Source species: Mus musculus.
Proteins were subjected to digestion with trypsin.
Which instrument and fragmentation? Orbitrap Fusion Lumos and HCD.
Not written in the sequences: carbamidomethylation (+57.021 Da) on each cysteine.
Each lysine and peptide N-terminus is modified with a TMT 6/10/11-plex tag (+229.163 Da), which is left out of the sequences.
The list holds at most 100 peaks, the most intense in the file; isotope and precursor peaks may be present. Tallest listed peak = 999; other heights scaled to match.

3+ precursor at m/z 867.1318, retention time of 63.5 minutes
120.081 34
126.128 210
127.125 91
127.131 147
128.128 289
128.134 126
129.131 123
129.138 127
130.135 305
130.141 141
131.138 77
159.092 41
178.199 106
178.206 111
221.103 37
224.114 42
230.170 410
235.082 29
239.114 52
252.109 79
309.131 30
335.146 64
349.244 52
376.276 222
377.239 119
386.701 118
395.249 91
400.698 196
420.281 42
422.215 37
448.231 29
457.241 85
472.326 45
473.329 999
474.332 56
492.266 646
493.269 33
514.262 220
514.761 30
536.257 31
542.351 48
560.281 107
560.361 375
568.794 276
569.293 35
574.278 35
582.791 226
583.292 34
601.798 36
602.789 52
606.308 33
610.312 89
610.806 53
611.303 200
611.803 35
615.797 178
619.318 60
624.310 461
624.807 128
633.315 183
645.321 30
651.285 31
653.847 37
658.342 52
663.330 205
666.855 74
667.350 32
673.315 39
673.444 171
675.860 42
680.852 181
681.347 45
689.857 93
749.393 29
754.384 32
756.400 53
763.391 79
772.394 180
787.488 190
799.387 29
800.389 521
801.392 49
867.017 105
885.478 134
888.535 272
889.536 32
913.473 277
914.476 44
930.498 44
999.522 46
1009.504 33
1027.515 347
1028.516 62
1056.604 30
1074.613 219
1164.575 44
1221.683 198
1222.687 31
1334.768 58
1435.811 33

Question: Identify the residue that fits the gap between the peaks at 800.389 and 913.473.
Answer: Observed 113.084, residue mass 113.084, matched to leucine or isoleucine (L/I).

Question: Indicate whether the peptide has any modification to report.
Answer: Yes, as follows: deamidation on N2.

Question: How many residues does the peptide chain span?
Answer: 19 amino acid residues.

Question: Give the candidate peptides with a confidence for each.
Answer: FN(deam)GGGHINHTIFWTNLSPK (99%)

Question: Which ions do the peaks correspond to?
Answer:
mz,ion
376.276,y1 +K
473.329,y2 +P
560.361,y3 +S
673.444,y4 +L
787.488,y5 +N
888.535,y6 +T
1074.613,y7 +W
1221.683,y8 +F
1334.768,y9 +I
1435.811,y10 +T
377.239,b1 +F
492.266,b2 +N(deam)
606.308,b4 +GG
663.330,b5 +G
800.389,b6 +H
400.698,b6(2+)
913.473,b7 +I
457.241,b7(2+)
1027.515,b8 +N
514.262,b8(2+)
1164.575,b9 +H
582.791,b9(2+)
633.315,b10(2+) +T
689.857,b11(2+) +I
763.391,b12(2+) +F
542.351,y3-H2O
1056.604,y7-H2O
645.321,b5-H2O
448.231,b7-H2O(2+)
1009.504,b8-H2O
574.278,b9-NH3(2+)
624.310,b10-H2O(2+)
680.852,b11-H2O(2+)
754.384,b12-H2O(2+)
349.244,a1
772.394,a6
885.478,a7
999.522,a8
221.103,internal HT-H2O
224.114,internal NH-CO
239.114,internal HT
252.109,internal NH
309.131,internal GGGH
422.215,internal GHIN
120.081,immonium F
159.092,immonium W
230.170,whole tag
126.128,tag reporter
127.125,tag reporter
127.131,tag reporter
128.128,tag reporter
128.134,tag reporter
129.131,tag reporter
129.138,tag reporter
130.135,tag reporter
130.141,tag reporter
131.138,tag reporter
474.332,y2+i
493.269,b2+i
514.761,b8(2+)+i
583.292,b9(2+)+i
624.807,b10-H2O(2+)+i
681.347,b11-H2O(2+)+i
801.392,b6+i
889.536,y6+i
914.476,b7+i
1028.516,b8+i
1222.687,y8+i

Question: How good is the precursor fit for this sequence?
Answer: Calc. m/z 867.1322, error -0.5 ppm.

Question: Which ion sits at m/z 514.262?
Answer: At m/z 514.262: b8(2+), corresponding to the first 8 residues (FNGGGHIN), charge 2+.

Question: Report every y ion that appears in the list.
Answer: y1, y2, y3, y4, y5, y6, y7, y8, y9 and y10.